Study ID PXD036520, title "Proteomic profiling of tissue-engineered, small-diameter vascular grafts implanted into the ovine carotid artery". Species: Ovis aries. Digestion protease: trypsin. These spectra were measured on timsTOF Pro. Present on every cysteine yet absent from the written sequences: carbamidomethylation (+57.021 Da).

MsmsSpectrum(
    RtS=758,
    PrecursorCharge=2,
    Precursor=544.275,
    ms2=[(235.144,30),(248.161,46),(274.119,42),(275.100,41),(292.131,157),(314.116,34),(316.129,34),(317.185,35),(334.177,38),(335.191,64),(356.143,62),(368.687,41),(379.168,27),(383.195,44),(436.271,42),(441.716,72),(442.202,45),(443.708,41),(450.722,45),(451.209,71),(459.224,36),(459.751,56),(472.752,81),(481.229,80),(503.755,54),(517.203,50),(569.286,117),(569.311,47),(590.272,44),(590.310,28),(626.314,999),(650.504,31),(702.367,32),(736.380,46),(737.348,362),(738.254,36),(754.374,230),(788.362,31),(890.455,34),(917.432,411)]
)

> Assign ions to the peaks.
248.161	y2
335.191	y3
569.286	y5
626.314	y6
754.374	y7
917.432	y8
459.224	y8++
334.177	b3
317.185	y3-H2O
737.348	y7-NH3
368.687	y7-H2O++
292.131	internal-YQ

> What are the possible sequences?
AVYQGSFSTK
ID confidence: almost certain, 99%

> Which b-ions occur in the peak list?
b3.

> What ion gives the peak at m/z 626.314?
It is y6 at m/z 626.314: the last 6 residues (GSFSTK), charge 1+.

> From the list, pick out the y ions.
y2, y3, y5, y6, y7 and y8.

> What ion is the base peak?
The ion y6 gives the peak at m/z 626.314; it corresponds to the last 6 residues (GSFSTK), charge 1+.